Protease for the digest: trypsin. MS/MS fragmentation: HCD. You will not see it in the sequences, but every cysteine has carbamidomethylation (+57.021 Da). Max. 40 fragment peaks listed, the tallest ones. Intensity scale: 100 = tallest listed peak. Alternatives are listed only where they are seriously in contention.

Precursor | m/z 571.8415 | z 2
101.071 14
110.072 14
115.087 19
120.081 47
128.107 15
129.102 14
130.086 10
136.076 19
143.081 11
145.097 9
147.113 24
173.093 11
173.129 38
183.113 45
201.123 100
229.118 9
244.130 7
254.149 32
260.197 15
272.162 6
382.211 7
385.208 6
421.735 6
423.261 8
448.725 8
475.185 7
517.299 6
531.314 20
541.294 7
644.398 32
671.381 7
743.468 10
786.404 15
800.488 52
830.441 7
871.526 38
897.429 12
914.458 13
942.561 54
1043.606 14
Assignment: VTAAGVLGDVIK
Confidence: 99%
Alternative assignments: none found
Modified residues: none
Formula: C51H91N13O16
Theoretical neutral mass: 1141.6707 Da
Bond coverage: 9 of 11
Order not fixed by the main ion series: G8-V10
Labelled peaks: internal AA-CO = 115.087; y1-H2O = 129.102; y1-NH3 = 130.086; internal AA = 143.081; internal TA-CO = 145.097; y1 = 147.113; internal TA = 173.093; a2 = 173.129; b2-H2O = 183.113; b2 = 201.123; internal TAA = 244.130; b3-H2O = 254.149; y2 = 260.197; b3 = 272.162; b5-H2O = 382.211; internal VLGD = 385.208; y5 = 531.314; y6 = 644.398; y7 = 743.468; y8 = 800.488; y9 = 871.526; y10 = 942.561; y11 = 1043.606